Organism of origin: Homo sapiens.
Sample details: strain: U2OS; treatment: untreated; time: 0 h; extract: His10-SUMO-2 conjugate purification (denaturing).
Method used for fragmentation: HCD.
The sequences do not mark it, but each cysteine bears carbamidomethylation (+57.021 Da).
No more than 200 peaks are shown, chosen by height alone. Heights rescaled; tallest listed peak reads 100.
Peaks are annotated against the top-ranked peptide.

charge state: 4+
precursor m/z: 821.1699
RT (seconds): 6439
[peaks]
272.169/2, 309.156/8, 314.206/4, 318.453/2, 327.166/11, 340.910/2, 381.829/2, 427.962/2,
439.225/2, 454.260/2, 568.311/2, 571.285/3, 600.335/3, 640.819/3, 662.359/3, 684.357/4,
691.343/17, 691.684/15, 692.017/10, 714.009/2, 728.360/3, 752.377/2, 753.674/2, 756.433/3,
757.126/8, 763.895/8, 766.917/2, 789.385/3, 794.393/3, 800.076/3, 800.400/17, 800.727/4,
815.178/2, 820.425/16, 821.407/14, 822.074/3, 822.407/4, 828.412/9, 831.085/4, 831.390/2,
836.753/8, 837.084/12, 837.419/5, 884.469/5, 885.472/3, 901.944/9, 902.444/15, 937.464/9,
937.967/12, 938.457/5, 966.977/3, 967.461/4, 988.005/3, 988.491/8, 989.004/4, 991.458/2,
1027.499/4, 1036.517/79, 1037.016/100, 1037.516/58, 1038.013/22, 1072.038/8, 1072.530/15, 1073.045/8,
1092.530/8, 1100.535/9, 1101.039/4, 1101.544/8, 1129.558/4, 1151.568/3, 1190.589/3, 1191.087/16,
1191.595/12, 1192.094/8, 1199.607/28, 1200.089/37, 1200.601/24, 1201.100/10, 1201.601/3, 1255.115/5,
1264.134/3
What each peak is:
- 272.169: y2 +PR
- 662.359: y5 +YLN
- 1027.499: y8 +YSD
- 640.819: y10^2 +RP
- 763.895: y12^2 +FV
- 828.412: y13^2 +E
- 901.944: y14^2 +F
- 937.464: y15^2 +A
- 988.005: y16^2 +T
- 1036.517: y17^2 +P
- 691.343: y17^3
- 1100.535: y18^2 +Q
- 1199.607: y20^2 +PT
- 800.076: y20^3
- 314.206: b3 +SLL
- 600.335: b6 +SAQ
- 756.433: b8 +GV
- 884.469: b9 +Q
- 1190.589: y20-H2O^2
- 1191.087: y20-NH3^2
- 1255.115: y21-NH3^2
- 454.260: b5-H2O
- 309.156: int(QPT-H2O)
- 327.166: int(QPT)
- 691.684: y17^3 iso1
- 692.017: y17^3 iso2
- 885.472: b9 iso1
- 902.444: y14^2 iso1
- 937.967: y15^2 iso1
- 1037.016: y17^2 iso1
- 1037.516: y17^2 iso2
- 1038.013: y17^2 iso3
- 1101.039: y18^2 iso1
- 1101.544: y18^2 iso2
- 1191.595: y20-NH3^2 iso1
- 1192.094: y20-NH3^2 iso2
Interpretation: SLLSAQGVQPTQPTAFEFVRPYSDYLNPR, 0.99
Modifications: none; Theoretical neutral mass: 3280.6517 Da; Precursor error: -0.4 ppm; Matched intensity: 64%; Taxon: Homo sapiens; Residues whose order the peaks leave open: S1-L3, S4-Q6, G7-V8, P10-T11, F18-V19, R20-P21, Y22-D24, Y25-N27, P28-R29